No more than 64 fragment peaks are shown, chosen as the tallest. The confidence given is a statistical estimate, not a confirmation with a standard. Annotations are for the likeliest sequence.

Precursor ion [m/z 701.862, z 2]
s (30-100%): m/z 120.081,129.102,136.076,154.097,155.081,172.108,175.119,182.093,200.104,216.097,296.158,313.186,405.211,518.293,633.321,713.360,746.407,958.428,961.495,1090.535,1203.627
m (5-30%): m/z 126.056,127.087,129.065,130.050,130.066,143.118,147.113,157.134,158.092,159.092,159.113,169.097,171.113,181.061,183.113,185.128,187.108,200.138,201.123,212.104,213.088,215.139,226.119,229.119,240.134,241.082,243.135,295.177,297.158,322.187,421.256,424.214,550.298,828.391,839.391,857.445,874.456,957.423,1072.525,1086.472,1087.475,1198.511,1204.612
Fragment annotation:
- y1+, 175.119
- y3+, 405.211
- y4+, 518.293
- y5+, 633.321
- y6+, 746.407
- y7+, 874.456
- y8+, 961.495
- y9+, 1090.535
- y10+, 1203.627
- b2+, 200.104
- b3+, 313.186
- y1-NH3+, 158.092
- y7-NH3+, 857.445
- y9-H2O+, 1072.525
- b2-H2O+, 182.093
- b3-H2O+, 295.177
- b3-NH3+, 296.158
- b4-H2O+, 424.214
- a2+, 172.108
- internal-AL-CO, 157.134
- internal-AL, 185.128
- internal-LD-CO, 201.123
- internal-IT, 215.139
- internal-SQ, 216.097
- internal-LD, 229.119
- internal-LE, 243.135
What it could be:
1. QALESQLDITER, firm
Modified residues: none
Molecular formula: C58H99N17O23
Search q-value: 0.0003
Neutral mass: 1401.709 Da
Cleavage: one end was not made by the enzyme
Order not shown by the fragments: Q1-A2, T10-E11

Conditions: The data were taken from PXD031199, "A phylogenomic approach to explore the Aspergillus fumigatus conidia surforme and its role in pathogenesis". Experimental condition: material: conidial surface peptides (trypsin shaving); medium: potato dextrose agar. The digest was prepared with trypsin. These spectra were measured on Q Exactive HF.